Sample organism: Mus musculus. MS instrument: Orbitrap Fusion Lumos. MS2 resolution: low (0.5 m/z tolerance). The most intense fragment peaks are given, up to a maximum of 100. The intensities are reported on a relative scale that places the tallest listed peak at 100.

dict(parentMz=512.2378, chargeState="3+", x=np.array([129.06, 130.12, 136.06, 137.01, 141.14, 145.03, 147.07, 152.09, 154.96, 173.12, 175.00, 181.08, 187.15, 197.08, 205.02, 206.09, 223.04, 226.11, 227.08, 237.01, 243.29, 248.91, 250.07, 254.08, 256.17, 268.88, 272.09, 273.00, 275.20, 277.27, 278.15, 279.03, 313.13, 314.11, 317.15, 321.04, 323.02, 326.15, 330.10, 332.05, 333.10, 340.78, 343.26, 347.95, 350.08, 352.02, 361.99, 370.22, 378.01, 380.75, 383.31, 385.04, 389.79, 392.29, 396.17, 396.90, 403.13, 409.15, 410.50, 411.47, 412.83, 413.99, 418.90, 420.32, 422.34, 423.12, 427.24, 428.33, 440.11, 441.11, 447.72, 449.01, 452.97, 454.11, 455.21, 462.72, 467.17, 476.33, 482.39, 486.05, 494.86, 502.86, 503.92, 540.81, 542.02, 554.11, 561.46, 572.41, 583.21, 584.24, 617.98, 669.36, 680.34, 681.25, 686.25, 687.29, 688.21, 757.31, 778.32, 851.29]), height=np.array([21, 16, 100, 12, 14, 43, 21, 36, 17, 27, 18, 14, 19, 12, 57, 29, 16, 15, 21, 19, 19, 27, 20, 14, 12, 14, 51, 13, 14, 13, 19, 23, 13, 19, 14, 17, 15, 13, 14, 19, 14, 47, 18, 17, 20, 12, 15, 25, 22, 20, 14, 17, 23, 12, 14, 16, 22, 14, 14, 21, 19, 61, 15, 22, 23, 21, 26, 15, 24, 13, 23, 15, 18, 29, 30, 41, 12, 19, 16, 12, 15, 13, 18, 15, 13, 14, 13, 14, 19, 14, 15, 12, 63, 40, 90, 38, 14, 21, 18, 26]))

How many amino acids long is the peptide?
14 residues long.

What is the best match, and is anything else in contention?
RVGNSGDAPELS(+79.97)PR
Certainty: 99%
Other candidates: n/a

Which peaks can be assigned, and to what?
{"175.00": "y1", "256.17": "b2", "272.09": "y2", "313.13": "b3", "427.24": "b4", "583.21": "y5-H3PO4 or b12-H3PO4^2+", "680.34": "y6-H3PO4", "686.25": "b7", "687.29": "b7 iso1", "757.31": "b8", "778.32": "y6"}

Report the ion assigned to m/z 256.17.
The annotation at m/z 256.17 is b2, which stands for the first 2 residues (RV), charge 1+.